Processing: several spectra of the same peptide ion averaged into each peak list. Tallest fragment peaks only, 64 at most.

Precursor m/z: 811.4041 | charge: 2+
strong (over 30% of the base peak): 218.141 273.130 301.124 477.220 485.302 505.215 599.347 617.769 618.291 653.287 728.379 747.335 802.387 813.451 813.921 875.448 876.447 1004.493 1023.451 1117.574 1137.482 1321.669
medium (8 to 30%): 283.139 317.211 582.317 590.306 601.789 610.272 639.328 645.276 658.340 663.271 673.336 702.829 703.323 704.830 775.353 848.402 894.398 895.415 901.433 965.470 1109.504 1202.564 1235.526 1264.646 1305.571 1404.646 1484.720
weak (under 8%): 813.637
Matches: {"HYGFIEFENPAVAK": 0.99}
Elemental formula: C77H108N18O21
Matched intensity: 77%
Order taken from the database: A13-K14
Fragment assignments: y2 at 218.141, a2 at 273.130, internal-NPA at 283.139, b2 at 301.124, y3 at 317.211, a4 at 477.220, y5 at 485.302, b4 at 505.215, y6-NH3 at 582.317, a5 at 590.306, y6 at 599.347, b10^2 at 617.769, b5 at 618.291, b11^2 at 653.287, b12^2 at 702.829, b12^2+i at 703.323, y7 at 728.379, b6 at 747.335, precursor-H2O^2 at 802.387, y8 at 875.448, b7 at 894.398, b7+i at 895.415, y9 at 1004.493, b8 at 1023.451, a9 at 1109.504, y10 at 1117.574, b9 at 1137.482, y11 at 1264.646, b11 at 1305.571, y12 at 1321.669, b12 at 1404.646, y13 at 1484.720

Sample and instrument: The sample was prepared from Zea mays. Fragmentation mode: CID.